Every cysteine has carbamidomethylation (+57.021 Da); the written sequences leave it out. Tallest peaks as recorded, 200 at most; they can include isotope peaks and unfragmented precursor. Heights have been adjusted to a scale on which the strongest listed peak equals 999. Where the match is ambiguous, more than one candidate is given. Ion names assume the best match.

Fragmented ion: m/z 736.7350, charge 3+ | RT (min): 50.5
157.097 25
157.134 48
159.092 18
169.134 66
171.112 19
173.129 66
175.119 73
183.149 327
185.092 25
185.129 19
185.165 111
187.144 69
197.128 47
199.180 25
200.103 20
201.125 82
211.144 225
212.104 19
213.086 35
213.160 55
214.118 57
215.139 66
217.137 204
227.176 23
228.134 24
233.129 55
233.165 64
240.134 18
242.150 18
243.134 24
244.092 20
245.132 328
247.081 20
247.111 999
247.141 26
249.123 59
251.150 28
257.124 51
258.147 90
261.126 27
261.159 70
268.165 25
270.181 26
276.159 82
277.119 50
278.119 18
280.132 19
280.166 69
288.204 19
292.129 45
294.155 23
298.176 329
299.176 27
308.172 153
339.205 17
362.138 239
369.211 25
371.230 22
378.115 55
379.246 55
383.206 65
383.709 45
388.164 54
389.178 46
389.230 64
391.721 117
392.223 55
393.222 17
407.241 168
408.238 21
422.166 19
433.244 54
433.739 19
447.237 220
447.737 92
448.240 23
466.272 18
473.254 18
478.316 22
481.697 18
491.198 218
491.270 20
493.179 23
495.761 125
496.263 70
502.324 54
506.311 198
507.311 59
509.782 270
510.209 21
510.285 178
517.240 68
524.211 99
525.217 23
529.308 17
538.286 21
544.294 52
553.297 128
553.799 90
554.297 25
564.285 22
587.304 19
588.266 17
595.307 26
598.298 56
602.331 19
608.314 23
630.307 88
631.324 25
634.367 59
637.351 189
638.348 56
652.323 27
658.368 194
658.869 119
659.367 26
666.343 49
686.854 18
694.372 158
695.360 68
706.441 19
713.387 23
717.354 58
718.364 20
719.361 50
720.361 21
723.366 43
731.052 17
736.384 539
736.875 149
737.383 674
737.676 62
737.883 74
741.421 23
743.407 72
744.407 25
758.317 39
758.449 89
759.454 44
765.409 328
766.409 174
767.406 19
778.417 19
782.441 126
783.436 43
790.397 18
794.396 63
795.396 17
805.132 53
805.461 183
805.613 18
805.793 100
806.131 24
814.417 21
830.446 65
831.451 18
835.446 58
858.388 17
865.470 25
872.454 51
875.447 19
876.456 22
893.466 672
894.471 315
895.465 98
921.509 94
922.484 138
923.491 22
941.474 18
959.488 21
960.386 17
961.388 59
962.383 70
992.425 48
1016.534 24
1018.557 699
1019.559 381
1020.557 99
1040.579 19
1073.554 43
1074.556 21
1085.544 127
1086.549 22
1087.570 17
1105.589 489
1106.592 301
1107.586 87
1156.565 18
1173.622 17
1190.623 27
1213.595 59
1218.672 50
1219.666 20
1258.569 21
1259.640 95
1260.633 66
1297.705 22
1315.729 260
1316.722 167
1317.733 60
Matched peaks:
y2	276.159
y4	502.324
y6	758.449
y7	921.509
y8	1018.557
y8²⁺	509.782
y9	1105.589
y9²⁺	553.297
y10	1218.672
y11	1315.729
y11²⁺	658.368
b2	171.112
b3	308.172
b4	407.241
b5	506.311
b6	637.351
b7	694.372
b8	765.409
b8²⁺	383.206
b9	893.466
b9²⁺	447.237
b10²⁺	495.761
y2-H2O	258.147
y3-H2O	371.230
y6-NH3	741.421
y9-H2O	1087.570
y9-H2O²⁺	544.294
y11-H2O	1297.705
y12-H2O²⁺	713.387
b4-H2O	389.230
b12-NH3²⁺	587.304
a4	379.246
a5	478.316
a9	865.470
prec-NH3³⁺	731.052
int(SP-CO)	157.097
int(LS-CO)	173.129
int(PL-CO)	183.149
int(SP)	185.092
int(LI-CO)	199.180
int(AQ)	200.103
int(LS)	201.125
int(PL)	211.144
int(IE-CO)	215.139
int(LI)	227.176
int(PY-CO)	233.129
int(QL)	242.150
int(IE)	243.134
int(QQ)	257.124
int(PY)	261.126
int(PLS-H2O)	280.166
int(YQ)	292.129
int(GHV)	294.155
int(PLS)	298.176
int(QPL)	339.205
int(MGAQ)	388.164
int(GHVV)	393.222
int(PYQQ)	517.240
int(PYQQLI)	743.407
int(PLS) M+1	299.176
b8²⁺ M+1	383.709
b9²⁺ M+1	447.737
b9²⁺ M+2	448.240
b10²⁺ M+1	496.263
b5 M+1	507.311
y8²⁺ M+1	510.285
y9²⁺ M+1	553.799
y9²⁺ M+2	554.297
b6 M+1	638.348
y11²⁺ M+1	658.869
y11²⁺ M+2	659.367
int(PYQQLI) M+1	744.407
y6 M+1	759.454
b8 M+1	766.409
b8 M+2	767.406
b9 M+1	894.471
y8 M+1	1019.559
y8 M+2	1020.557
y9 M+1	1106.592
y10 M+1	1219.666
y11 M+1	1316.722
y11 M+2	1317.733
Peptide candidates:
* LGHVVMGAQPLSPYQQLIEK: very strong, 99%
Modifications: none
Molecular formula: C100H162N26O28S
Monoisotopic mass: 2207.1773 Da
Matched intensity: 54%
From protein: Eukaryotic translation initiation factor 3 subunit E (PSYICH_LOCUS14925, A0A9P0D885)
Position in protein: 389-408
Species: Psylliodes chrysocephalus
Precursor neutral mass: 2207.183 Da
Order not shown by the fragments: L1-G2, E19-K20

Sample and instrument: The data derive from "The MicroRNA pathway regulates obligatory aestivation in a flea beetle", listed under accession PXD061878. The sample originates from Psylliodes chrysocephalus. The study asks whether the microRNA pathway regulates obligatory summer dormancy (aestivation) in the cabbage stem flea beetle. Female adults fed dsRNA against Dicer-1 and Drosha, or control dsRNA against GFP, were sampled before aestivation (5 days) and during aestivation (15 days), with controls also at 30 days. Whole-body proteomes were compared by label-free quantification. Sample details: material: whole body, adult females (pool of 4). The proteins underwent trypsin digestion. Spectra were recorded on Q Exactive using HCD fragmentation.